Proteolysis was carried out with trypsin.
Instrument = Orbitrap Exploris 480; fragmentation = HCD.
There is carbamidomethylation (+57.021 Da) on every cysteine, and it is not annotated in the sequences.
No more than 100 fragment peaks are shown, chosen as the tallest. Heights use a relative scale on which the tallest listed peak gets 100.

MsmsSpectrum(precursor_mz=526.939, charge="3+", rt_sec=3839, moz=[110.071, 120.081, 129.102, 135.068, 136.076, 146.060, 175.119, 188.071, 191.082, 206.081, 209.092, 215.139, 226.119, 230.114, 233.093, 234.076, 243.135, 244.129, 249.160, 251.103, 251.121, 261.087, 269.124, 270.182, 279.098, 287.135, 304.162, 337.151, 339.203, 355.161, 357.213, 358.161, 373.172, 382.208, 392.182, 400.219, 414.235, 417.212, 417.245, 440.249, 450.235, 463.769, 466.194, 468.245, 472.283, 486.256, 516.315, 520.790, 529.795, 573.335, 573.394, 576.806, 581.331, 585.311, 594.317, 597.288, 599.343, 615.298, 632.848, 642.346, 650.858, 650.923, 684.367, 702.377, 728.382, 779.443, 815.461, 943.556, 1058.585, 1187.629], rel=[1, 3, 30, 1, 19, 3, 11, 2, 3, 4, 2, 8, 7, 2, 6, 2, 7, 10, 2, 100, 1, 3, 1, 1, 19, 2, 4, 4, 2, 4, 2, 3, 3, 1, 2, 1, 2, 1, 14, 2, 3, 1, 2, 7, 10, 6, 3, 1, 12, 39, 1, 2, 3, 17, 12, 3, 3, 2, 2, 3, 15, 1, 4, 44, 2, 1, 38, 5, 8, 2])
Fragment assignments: {"immonium Y": 136.076, "y1": 175.119, "int. IE-CO": 215.139, "int. IE": 243.135, "int. DK": 244.129, "a2": 251.103, "b2-H2O": 261.087, "int. GVL": 270.182, "b2": 279.098, "y2-NH3": 287.135, "y2": 304.162, "int. EDK-H2O": 355.161, "int. DKL": 357.213, "int. IED": 358.161, "int. EDK": 373.172, "b3": 392.182, "y3-NH3": 400.219, "y3": 417.245, "y8-NH3²⁺": 463.769, "y8²⁺": 472.283, "int. IEDK": 486.256, "y4": 516.315, "y9-H2O²⁺": 520.790, "y9²⁺": 529.795, "y5": 573.335, "y10-H2O²⁺": 585.311, "y10²⁺": 594.317, "y11-NH3²⁺": 642.346, "y11²⁺": 650.858, "y6-H2O": 684.367, "y6": 702.377, "y7": 815.461, "y8": 943.556, "y9": 1058.585, "y10": 1187.629}
Proposed sequence: DYIEDKLEGVLER (high, 99%)
PTMs: none | Molecular formula: C69H111N17O25 | Calculated mass: 1577.7937 Da | Intensity explained: 79% | Bonds covered: 11 of 12 | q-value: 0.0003